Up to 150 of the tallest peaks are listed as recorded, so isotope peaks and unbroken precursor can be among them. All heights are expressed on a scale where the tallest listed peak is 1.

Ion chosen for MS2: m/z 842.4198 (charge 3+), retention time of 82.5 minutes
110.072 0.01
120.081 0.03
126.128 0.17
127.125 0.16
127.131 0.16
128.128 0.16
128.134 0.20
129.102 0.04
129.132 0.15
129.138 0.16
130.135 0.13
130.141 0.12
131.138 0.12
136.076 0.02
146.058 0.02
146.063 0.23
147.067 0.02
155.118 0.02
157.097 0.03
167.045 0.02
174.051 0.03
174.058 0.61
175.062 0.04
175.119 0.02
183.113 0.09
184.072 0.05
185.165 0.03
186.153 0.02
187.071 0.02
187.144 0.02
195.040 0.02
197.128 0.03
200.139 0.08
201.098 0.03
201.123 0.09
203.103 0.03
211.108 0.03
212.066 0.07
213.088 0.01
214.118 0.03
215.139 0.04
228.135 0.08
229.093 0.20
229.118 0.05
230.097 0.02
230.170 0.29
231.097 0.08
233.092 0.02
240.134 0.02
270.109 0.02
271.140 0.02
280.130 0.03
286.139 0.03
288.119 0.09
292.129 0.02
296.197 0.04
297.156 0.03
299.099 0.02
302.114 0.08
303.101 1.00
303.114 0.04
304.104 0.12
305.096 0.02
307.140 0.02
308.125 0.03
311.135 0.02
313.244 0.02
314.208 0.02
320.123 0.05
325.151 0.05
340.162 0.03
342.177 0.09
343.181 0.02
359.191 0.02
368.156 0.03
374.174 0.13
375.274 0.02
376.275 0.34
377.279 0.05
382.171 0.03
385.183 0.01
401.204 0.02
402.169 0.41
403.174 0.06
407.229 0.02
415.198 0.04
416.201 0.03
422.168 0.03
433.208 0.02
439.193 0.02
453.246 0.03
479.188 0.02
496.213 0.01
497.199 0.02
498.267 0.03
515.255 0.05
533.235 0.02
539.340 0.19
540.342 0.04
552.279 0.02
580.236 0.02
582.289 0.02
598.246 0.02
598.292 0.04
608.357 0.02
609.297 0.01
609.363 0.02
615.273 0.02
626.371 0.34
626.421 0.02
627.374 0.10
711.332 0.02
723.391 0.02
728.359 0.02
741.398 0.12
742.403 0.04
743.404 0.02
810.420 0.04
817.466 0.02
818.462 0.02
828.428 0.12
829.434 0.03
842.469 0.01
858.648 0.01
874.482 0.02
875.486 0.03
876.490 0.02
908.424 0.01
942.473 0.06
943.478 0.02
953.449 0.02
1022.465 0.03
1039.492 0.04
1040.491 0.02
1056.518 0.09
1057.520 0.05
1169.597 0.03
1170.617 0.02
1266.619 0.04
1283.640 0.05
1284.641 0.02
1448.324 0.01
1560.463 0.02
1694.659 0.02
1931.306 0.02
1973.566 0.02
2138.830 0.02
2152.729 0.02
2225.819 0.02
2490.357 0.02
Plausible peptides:
* (ac)-MEVITEGVNNININNSDSYK(tmt) - secure, 99%
Modifications: acetylation on the N-terminus and a TMT 6/10/11-plex tag on K20; Elemental formula: C104[13C]4H174N27[15N]O39S; Mass error: +2.3 ppm; Bonds covered: 13 of 19; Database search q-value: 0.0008; Protein's organism: Pisum sativum; Observed mass: 2524.238 Da
Peak assignments: 303.101 [b2]; 174.058 [b1]; 402.169 [b3]; 376.275 [y1]; 626.371 [y3]; 230.170 [whole tag]; 146.063 [a1]; 229.093 [NN internal]; 128.134 [reporter ion]; 539.340 [y2]; 126.128 [reporter ion]; 127.131 [reporter ion]; 127.125 [reporter ion]; 128.128 [reporter ion]; 129.138 [reporter ion]; 129.132 [reporter ion]; 130.135 [reporter ion]; 374.174 [a3]; 741.398 [y4]; 130.141 [reporter ion]; 828.428 [y5]; 304.104 [b2 isotope]; 131.138 [reporter ion]; 627.374 [y3 isotope]; 342.177 [NNI internal]; 288.119 [TEG internal]; 1056.518 [y7]; 201.123 [EV-CO internal]; 228.135 [NI internal]; 200.139 [NI-CO internal]; 231.097 [TE internal]; 942.473 [y6]; 403.174 [b3 isotope]; 515.255 [b4]; 229.118 [EV internal]; 1057.520 [y7 isotope]; 377.279 [y1 isotope]; 1283.640 [y9]; 296.197 [VIT-H2O internal]; 1039.492 [y7-NH3]; 215.139 [IT internal]; 598.292 [b5-H2O]; 742.403 [y4 isotope]; 540.342 [y2 isotope]; 1266.619 [y9-NH3]; 129.102 [GV-CO internal]; 810.420 [y5-H2O]; 175.062 [b1 isotope]; 197.128 [IT-H2O internal]; 211.108 [EV-H2O internal]; 829.434 [y5 isotope]; 214.118 [VN internal]; 203.103 [TE-CO internal]; 1169.597 [y8]; 286.139 [EGV internal]; 157.097 [GV internal]; 201.098 [NN-CO internal]; 187.071 [EG internal]; 314.208 [VIT internal]; 136.076 [imm. Y]; 401.204 [ITEG internal]; 943.478 [y6 isotope]; 343.181 [NNI internal isotope]; 1284.641 [y9 isotope]; 1040.491 [y7-NH3 isotope]; 743.404 [y4 2nd isotope]; 147.067 [a1 isotope]; 271.140 [GVN internal]; 187.144 [IT-CO internal]; 608.357 [y3-H2O]; 270.109 [TEG-H2O internal]; 723.391 [y4-H2O]; 230.097 [NN internal isotope]; 385.183 [GVNN internal]; 213.088 [TE-H2O internal]

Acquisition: The sample derives from Lathyrus oleraceus subsp. oleraceus. Sample conditions: material: seed protein isolate. The protease here was trypsin. MS instrument: Q Exactive | fragmentation: HCD.